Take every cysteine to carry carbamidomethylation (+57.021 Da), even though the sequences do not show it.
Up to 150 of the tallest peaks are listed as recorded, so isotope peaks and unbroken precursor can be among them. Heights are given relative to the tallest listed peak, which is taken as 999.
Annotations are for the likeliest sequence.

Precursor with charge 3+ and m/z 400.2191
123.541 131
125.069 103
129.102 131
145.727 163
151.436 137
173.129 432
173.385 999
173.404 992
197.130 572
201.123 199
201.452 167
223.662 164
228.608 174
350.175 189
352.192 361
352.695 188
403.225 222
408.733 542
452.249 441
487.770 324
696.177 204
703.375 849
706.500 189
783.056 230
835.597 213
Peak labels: 403.225 (y3 +LDR) | 703.375 (y6 +GDK) | 352.192 (y6(2+)) | 408.733 (y7(2+) +I) | 452.249 (y8(2+) +S) | 487.770 (y9(2+) +A) | 197.130 (a2) | 173.129 (internal-SI-CO) | 201.123 (internal-SI) | 352.695 (y6(2+) M+1)
Possible identities: {"(-17.03)-QIASIGDKLDR": "confident, 99%"}
Monoisotopic mass: 1197.6354 Da
Share of listed intensity explained: 50%
Bonds covered: 5 of 10
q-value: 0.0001
Protein match: Chromosome partition protein Smc (smc2, A0A0D8FWG2)
Precursor neutral mass: 1197.635 Da

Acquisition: Material from Ferrimicrobium acidiphilum DSM 19497 was analysed. Sample conditions: run type: fraction series; strain: DSM 19497; material: cells; fraction: basic reverse phase fraction 05. Digestion was done with trypsin. MS/MS on Orbitrap Fusion, fragmentation by HCD.